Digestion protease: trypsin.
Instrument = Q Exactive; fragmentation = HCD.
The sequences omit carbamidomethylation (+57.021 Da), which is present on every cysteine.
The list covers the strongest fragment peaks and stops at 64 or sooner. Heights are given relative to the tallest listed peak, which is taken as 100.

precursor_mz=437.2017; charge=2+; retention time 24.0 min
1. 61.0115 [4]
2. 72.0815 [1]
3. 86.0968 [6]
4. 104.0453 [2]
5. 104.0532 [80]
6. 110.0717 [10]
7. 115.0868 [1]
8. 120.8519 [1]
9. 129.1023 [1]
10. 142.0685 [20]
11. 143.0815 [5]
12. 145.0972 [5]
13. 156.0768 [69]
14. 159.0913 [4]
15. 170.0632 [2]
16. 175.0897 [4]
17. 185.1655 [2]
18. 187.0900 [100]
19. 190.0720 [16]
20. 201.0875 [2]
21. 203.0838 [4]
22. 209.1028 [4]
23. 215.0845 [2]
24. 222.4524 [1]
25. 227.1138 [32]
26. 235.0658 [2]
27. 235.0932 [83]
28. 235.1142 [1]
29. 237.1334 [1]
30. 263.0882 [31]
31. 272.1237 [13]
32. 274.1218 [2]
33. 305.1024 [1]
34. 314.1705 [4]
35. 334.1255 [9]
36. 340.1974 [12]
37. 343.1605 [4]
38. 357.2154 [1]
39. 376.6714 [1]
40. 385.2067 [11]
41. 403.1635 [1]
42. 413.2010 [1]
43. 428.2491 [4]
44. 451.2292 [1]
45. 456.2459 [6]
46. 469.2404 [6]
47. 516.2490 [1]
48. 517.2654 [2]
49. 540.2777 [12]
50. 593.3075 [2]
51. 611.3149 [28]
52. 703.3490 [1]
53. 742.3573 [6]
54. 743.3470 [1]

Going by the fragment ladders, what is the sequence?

Precursor: m/z 437.2017; charge: 2+; neutral mass: 872.389 Da.

y series, reading in from the C-terminus, initial value water plus a proton (19.018):
y1 156.0768: +137.0590 = H
y2 227.1138: +71.0370 = A
y3 340.1974: +113.0836 = L/I
y4 469.2404: +129.0430 = E
y5 540.2777: +71.0373 = A
y6 611.3149: +71.0372 = A
y7 742.3573: +131.0424 = M
Mass difference, last y ion to MH+: 131.04 = M

b series | from N-terminus | start H+ (1.007):
b2 263.0882: +262.0809 = perhaps D + F, or D + M(+15.99), or M + M (order unknown)
b3 334.1255: +71.0373 = A

Match: MMAAELAH, calculated mass 872.388 Da. The mass differences alone cannot distinguish L from I.

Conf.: firm
Interpreted peaks:
86.0968 → imm(L/I)
104.0532 → imm(M)
110.0717 → imm(H)
115.0868 → internal-AA-CO
143.0815 → internal-AA
156.0768 → y1
175.0897 → internal-MA-CO
201.0875 → internal-AE
203.0838 → internal-MA
209.1028 → y2-H2O
227.1138 → y2
235.0932 → a2
263.0882 → b2
272.1237 → internal-AAE
274.1218 → internal-MAA
314.1705 → internal-AEL
334.1255 → b3
340.1974 → y3
385.2067 → internal-AAEL
403.1635 → internal-MAAE
451.2292 → y4-H2O
469.2404 → y4
540.2777 → y5
593.3075 → y6-H2O
611.3149 → y6
742.3573 → y7